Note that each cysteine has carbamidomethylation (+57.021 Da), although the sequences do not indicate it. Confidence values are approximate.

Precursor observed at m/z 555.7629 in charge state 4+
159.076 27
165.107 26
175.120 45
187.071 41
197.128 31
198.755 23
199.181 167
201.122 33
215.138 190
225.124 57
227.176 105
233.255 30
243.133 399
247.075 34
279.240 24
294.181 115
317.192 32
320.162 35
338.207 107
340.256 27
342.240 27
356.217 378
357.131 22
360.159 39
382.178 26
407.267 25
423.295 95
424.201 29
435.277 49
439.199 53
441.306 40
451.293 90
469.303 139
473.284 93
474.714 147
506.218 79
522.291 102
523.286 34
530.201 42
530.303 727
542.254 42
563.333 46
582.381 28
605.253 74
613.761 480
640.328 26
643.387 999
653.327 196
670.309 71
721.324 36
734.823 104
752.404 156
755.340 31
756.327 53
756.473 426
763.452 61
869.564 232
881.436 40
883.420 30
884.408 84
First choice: NTHATTHNAYDLEVMDIFK
Estimated confidence: 99%
Monoisotopic mass: 2219.0317 Da | Error: -4.1 ppm | Bonds covered: 11 of 18 | Observed mass: 2219.022 Da | Order not fixed by the main ion series: N1-A4, T5-H7, Y10-D11, F18-K19
Ions assigned: 294.181 -> y2+, 360.159 -> EVM internal, 382.178 -> b7++, 407.267 -> y3+, 424.201 -> b4+, 439.199 -> b8++, 474.714 -> b9++, 522.291 -> y4+, 605.253 -> b16+++, 613.761 -> b11++, 653.327 -> y5+, 670.309 -> b12++, 734.823 -> b13++, 752.404 -> y6+, 881.436 -> y7+
Looks chimeric with: ELLIIGGVAAR [z=2] - 175.120 -> y1+, 243.133 -> b2+, 317.192 -> y3+, 356.217 -> b3+, 469.303 -> b4+, 473.284 -> y5+, 530.303 -> y6+, 582.381 -> b5+, 643.387 -> y7+, 756.473 -> y8+

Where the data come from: Organism(s): Cricetulus griseus. Proteins were subjected to digestion with trypsin. Recorded with HCD fragmentation (instrument: Orbitrap Eclipse).